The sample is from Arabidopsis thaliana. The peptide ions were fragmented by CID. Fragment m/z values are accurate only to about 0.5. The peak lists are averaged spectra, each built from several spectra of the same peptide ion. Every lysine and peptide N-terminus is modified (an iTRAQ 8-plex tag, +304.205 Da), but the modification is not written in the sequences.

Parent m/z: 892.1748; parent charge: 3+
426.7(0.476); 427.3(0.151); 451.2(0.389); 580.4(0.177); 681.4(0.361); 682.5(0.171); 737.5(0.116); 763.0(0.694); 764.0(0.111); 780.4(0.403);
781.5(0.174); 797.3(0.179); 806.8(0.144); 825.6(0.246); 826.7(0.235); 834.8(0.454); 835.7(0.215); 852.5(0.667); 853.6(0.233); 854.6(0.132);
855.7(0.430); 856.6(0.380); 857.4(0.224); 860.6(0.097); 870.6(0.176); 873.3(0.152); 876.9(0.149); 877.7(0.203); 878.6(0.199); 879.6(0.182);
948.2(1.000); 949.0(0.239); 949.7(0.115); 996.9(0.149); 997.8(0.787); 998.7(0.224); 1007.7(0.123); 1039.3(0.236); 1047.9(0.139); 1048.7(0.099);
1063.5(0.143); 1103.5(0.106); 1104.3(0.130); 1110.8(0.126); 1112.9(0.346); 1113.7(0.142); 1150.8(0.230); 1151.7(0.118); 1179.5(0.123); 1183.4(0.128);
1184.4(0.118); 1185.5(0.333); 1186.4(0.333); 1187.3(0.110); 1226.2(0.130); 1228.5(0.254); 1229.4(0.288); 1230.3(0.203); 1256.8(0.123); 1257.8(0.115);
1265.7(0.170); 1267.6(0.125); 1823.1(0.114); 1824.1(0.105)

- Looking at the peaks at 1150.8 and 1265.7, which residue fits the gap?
  Subtraction gives 114.9, which matches the residue mass of aspartate (D) (115.0).

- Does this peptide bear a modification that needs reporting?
  No, none.

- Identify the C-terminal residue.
  That is lysine (K).

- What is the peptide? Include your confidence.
  KDPLESMDSGILVTEK (0.99)

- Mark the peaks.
  b2^2 (426.7), y1 (451.2), y2 (580.4), y3 (681.4), y3 iso1 (682.5), b1 (737.5), b8^2 (763.0), y4 (780.4), y4 iso1 (781.5), y12^2 or b9^2 (806.8), b10^2 (834.8), b2 (852.5), b2 iso1 (853.6), b12^2 (948.2), b3 (949.7), b13^2 (997.8), b14^2 (1047.9), b15^2 (1112.9), y8 (1150.8), y8 iso1 (1151.7), y9 (1265.7)